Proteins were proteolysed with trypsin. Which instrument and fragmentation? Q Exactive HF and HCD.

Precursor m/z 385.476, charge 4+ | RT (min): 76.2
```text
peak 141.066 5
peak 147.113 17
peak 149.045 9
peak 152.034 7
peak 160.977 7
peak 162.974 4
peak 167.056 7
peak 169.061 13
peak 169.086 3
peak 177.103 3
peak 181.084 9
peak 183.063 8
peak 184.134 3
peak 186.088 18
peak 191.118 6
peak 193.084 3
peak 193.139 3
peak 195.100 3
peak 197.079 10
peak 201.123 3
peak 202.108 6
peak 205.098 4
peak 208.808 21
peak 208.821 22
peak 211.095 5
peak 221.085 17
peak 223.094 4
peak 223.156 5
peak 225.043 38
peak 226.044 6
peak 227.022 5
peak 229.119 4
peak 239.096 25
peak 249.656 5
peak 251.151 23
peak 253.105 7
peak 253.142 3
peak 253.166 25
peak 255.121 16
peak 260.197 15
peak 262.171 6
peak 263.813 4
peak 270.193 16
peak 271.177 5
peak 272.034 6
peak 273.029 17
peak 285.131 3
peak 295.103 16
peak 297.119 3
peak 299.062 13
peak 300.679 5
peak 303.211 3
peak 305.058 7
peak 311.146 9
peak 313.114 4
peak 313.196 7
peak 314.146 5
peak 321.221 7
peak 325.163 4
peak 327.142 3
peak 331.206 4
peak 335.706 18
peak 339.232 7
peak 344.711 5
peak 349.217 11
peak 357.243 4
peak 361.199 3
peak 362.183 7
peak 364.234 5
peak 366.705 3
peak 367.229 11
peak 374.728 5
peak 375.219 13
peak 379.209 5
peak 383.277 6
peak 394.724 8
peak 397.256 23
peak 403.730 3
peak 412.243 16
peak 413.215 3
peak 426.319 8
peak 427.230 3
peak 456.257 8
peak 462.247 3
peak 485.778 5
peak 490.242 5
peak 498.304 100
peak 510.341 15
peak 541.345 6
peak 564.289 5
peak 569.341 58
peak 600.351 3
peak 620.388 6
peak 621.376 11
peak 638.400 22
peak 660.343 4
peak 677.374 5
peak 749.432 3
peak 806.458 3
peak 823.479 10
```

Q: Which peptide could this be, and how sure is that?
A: LRLDAFGQQLHLK (prob. 0.99)

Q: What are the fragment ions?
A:
147.113 → y1
260.197 → y2
397.256 → y3
510.341 → y4
638.400 → y5
823.479 → y7
412.243 → y7²⁺
485.778 → y8²⁺
270.193 → b2
383.277 → b3
498.304 → b4
249.656 → b4²⁺
569.341 → b5
621.376 → y5-NH3
749.432 → y6-NH3
375.219 → y6-NH3²⁺
806.458 → y7-NH3
403.730 → y7-NH3²⁺
253.166 → b2-NH3
541.345 → a5
314.146 → internal GQQ
364.234 → internal LHL
379.209 → internal QLH
427.230 → internal GQQL
456.257 → internal RLDA

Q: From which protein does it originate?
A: A disintegrin and metalloproteinase with thrombospondin motifs 1 (Adamts1, P97857), residues 81 to 93.

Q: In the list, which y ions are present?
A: y1, y2, y3, y4, y5, y7 and y8.

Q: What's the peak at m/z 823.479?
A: Peak at m/z 823.479, assigned y7: the last 7 residues (GQQLHLK), charge 1+.

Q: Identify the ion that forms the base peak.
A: The peak at m/z 498.304 is the ion b4, which here means the first 4 residues (LRLD), charge 1+.